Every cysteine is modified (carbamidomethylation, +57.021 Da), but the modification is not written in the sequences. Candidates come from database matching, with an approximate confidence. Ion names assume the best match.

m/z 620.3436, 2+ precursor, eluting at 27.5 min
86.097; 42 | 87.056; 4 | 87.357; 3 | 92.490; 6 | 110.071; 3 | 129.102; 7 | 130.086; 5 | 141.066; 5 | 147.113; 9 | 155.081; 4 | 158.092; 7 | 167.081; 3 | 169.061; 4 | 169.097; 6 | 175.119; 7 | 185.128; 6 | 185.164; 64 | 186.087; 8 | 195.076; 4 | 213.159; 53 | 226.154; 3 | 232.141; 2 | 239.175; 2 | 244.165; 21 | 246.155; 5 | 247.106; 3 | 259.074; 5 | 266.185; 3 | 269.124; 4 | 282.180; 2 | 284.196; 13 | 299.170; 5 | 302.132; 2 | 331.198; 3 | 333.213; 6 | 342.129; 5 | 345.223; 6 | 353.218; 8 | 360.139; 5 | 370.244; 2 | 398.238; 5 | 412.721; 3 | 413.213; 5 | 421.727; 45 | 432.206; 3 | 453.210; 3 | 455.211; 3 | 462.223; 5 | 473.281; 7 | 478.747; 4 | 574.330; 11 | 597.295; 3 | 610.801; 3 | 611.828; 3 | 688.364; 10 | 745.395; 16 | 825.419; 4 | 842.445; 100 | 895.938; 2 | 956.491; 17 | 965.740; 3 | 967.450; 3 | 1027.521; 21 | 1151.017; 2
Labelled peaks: 175.119: y1 | 246.155: y2 | 345.223: y3 | 473.281: y4 | 574.330: y5 | 745.395: y7 | 842.445: y8 | 421.727: y8^2 | 956.491: y9 | 478.747: y9^2 | 1027.521: y10 | 213.159: b2 | 284.196: b3 | 398.238: b4 | 158.092: y1-17 | 825.419: y8-17 | 412.721: y8-18^2 | 413.213: y8-17^2 | 266.185: b3-18 | 185.164: a2 | 370.244: a4 | 611.828: precursor-17^2 | 155.081: int. PG | 185.128: int. LA | 186.087: int. AN | 269.124: int. NPG | 299.170: int. LAN | 597.295: int. PGNTQV | 86.097: L/I immonium | 87.056: N immonium
Peptide matches:
1. VLANPGNTQVAR, probability 0.99
Formula: C52H90N18O17; Monoisotopic mass: 1238.6731 Da; Precursor error: -0.4 ppm; Matched intensity: 75%; Protein's organism: Sparus aurata; Precursor neutral mass: 1238.673 Da

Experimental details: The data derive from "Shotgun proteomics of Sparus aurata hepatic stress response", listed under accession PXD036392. Sample from Sparus aurata. Sample details: material: liver; trial: net handling; time: 45 days. Proteins were subjected to digestion with trypsin. Acquisition instrument: Q Exactive.